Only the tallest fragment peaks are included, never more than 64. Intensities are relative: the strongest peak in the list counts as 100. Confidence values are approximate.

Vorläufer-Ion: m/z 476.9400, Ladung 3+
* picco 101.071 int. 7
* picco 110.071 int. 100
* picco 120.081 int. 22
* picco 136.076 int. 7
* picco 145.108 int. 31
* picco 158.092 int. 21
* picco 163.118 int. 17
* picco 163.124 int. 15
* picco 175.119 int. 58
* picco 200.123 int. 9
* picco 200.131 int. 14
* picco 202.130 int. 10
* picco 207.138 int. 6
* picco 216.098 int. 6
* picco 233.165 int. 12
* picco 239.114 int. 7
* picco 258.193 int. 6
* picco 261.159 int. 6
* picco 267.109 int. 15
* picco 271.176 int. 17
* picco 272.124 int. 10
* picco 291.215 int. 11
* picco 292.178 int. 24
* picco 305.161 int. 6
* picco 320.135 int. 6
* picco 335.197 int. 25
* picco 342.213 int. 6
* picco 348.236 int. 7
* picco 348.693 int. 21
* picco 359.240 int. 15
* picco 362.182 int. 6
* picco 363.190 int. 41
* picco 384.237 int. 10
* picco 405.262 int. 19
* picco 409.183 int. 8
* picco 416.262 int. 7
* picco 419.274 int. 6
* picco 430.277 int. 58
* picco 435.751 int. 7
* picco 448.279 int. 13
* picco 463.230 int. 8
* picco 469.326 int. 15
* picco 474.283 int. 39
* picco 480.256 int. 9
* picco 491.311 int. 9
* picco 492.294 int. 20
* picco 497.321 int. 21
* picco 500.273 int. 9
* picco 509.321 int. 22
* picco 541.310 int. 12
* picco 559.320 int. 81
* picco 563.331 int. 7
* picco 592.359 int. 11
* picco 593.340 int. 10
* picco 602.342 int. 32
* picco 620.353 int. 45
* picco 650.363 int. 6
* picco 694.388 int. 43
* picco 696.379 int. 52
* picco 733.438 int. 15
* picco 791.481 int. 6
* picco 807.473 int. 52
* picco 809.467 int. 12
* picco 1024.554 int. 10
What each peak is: y1 175.119, y3 359.240, y4 430.277, y5 559.320, y6 696.379, y6++ 348.693, y7 809.467, y9 1024.554, b1 292.178, b2 405.262, b3 492.294, b4 620.353, b5 733.438, b6++ 435.751, b7++ 500.273, y1-NH3 158.092, y2-NH3 271.176, y3-NH3 342.213, y5-H2O 541.310, b3-H2O 474.283, b4-H2O 602.342, a4 592.359, int(SQ) 216.098, int(HE-CO) 239.114, int(HE) 267.109, int(EAA) 272.124, int(HEAA) 409.183, immonium Q 101.071, immonium H 110.071, immonium F 120.081, cleaved tag 145.108
Suggested sequence: [iTRAQ4plex]-FLSQIHEAALR
Conf.: 0.99
Formula: C62[13C]3H105N18[15N]O17; Calculated monoisotopic mass: 1427.8007 Da; Cleavages seen: 9 of 10; Species: Mus musculus

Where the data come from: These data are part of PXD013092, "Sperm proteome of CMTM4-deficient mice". Species of origin: Mus musculus. Digestion: trypsin. Instrument for these spectra: Q Exactive.